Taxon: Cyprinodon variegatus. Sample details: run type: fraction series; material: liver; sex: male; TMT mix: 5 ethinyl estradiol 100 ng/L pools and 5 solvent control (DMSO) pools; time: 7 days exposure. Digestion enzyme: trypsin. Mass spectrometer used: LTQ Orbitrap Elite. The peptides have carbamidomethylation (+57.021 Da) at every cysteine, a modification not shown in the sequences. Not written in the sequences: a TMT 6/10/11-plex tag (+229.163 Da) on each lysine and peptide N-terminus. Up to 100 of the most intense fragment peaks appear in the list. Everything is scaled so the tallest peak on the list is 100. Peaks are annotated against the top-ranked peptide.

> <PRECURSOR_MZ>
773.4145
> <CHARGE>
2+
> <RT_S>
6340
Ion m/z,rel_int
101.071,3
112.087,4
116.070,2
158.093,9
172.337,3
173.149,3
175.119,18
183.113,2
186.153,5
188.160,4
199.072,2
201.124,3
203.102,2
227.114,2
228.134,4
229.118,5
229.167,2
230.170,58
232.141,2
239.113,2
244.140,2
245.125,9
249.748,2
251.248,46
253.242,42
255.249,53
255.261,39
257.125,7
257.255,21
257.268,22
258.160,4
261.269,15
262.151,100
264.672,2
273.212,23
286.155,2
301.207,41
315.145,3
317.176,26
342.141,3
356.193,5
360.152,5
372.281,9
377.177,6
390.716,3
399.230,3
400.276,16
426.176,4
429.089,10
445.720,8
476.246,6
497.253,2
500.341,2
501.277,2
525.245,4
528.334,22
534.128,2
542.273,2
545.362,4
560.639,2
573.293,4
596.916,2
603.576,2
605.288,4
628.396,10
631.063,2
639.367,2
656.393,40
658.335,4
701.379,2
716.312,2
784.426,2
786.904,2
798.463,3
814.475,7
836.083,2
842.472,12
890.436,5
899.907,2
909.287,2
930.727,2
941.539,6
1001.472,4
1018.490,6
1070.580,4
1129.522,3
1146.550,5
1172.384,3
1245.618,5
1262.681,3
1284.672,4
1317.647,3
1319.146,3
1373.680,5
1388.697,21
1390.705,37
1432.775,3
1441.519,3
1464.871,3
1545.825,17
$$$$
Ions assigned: 175.119: y1 +R; 262.151: y2 +S; 377.177: y3 +D; 476.246: y4 +V; 605.288: y5 +E; 890.436: y7 +WV; 445.720: y7 2+; 1018.490: y8 +Q; 1146.550: y9 +Q; 1245.618: y10 +V; 301.207: b1 +A; 400.276: b2 +V; 528.334: b3 +Q; 656.393: b4 +Q; 842.472: b5 +W; 941.539: b6 +V; 1070.580: b7 +E; 1284.672: b9 +VD; 158.093: y1-NH3; 244.140: y2-H2O; 245.125: y2-NH3; 360.152: y3-NH3; 1001.472: y8-NH3; 1129.522: y9-NH3; 639.367: b4-NH3; 273.212: a1; 372.281: a2; 500.341: a3; 628.396: a4; 814.475: a5; 1545.825: precursor; 356.193: int(VQQ); 542.273: int(VQQW); 101.071: Q immonium; 112.087: R-NH3 immonium; 230.170: intact tag
Matches:
1) AVQQWVEVDSR, firm
Modifications: only the fixed ones
Formula: C65[13C]4H109N18[15N]O21
Error: -0.4 ppm
Matched intensity: 50%
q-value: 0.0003
Protein match: Small membrane A-kinase anchor protein (A0A3Q2G771)
Stretches of unproven order: none